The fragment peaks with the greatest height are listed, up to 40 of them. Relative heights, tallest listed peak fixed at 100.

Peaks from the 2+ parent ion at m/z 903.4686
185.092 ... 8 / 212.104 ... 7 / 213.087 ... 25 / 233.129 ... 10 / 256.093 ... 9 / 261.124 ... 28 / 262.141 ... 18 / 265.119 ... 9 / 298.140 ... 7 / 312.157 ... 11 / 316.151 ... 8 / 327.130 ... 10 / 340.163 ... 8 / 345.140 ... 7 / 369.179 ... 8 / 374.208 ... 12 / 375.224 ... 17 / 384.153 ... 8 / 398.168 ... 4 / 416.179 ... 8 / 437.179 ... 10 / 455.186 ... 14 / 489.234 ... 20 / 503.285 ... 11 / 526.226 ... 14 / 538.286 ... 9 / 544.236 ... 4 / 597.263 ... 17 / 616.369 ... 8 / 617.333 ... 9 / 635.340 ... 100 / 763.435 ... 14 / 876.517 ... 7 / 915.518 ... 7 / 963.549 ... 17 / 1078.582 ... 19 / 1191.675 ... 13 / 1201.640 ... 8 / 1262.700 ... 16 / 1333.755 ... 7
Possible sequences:
* AGAGTDAAIDSLKPYLDK, secure, 99%
PTMs: none
Matched intensity: 72%
Bond coverage: 11 of 17
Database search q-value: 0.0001
Neutral mass: 1804.923 Da
Order taken from the database: A1-D6, D17-K18
Interpreted peaks: int PY-CO at 233.129 | int PY at 261.124 | y2 at 262.141 | int IDS-H2O at 298.140 | int IDS at 316.151 | b5-H2O at 340.163 | int AGTD at 345.140 | int PYL at 374.208 | y3 at 375.224 | b6-H2O at 455.186 | int PYLD at 489.234 | b7-H2O at 526.226 | y4 at 538.286 | b7 at 544.236 | b8-H2O at 597.263 | y5-H2O at 617.333 | y5 at 635.340 | y6 at 763.435 | y7 at 876.517 | y8 at 963.549 | y9 at 1078.582 | y10 at 1191.675 | y11 at 1262.700 | y12 at 1333.755
Further peaks fit a co-eluting peptide: YEPDVSAQGELILNEK (2+), giving y4 at 503.285 | y5 at 616.369 | y8 at 915.518 | y11 at 1201.640

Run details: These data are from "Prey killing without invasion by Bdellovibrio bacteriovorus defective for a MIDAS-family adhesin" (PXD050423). The peptides come from proteins digested with trypsin. The mass spectrometer used was Q Exactive, with HCD as the fragmentation method.